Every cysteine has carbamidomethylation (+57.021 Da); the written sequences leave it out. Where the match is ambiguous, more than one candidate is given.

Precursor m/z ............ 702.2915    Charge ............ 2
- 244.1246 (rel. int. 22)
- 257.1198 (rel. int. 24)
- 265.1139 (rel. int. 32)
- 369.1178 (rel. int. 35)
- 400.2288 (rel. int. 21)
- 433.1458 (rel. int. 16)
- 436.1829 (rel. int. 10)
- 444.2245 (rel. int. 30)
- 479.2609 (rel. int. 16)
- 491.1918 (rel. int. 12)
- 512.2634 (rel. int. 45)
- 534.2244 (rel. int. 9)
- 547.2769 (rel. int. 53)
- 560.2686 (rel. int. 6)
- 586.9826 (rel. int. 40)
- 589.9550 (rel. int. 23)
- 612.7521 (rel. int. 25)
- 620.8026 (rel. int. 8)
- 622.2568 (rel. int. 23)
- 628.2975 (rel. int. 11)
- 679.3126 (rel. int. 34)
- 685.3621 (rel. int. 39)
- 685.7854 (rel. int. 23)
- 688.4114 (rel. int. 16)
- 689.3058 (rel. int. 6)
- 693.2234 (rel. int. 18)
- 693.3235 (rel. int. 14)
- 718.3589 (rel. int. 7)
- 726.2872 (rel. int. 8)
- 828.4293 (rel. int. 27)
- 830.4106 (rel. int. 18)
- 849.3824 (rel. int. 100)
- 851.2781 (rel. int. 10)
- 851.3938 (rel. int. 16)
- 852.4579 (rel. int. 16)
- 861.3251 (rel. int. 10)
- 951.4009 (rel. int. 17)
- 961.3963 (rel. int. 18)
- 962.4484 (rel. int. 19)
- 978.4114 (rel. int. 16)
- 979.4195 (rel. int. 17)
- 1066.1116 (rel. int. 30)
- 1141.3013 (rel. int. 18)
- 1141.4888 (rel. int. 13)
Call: FDYEGNMEGVSR
Estimated confidence: 90%
Mods: none | Chemical formula: C59H86N16O22S | Calculated mass: 1402.5823 Da | Mass error: -9.9 ppm | Cleavages seen: 5 of 11 | Measured neutral mass: 1402.568 Da | Stretches of unproven order: F1-D2, G5-N6, E8-R12
Peak labels: 547.2769 = y5 | 849.3824 = y8 | 978.4114 = y9 | 1141.4888 = y10 | 726.2872 = b6 | 400.2288 = y4-18 | 961.3963 = y9-17 | 979.4195 = y9 M+1

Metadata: Proteins were cut into peptides with trypsin.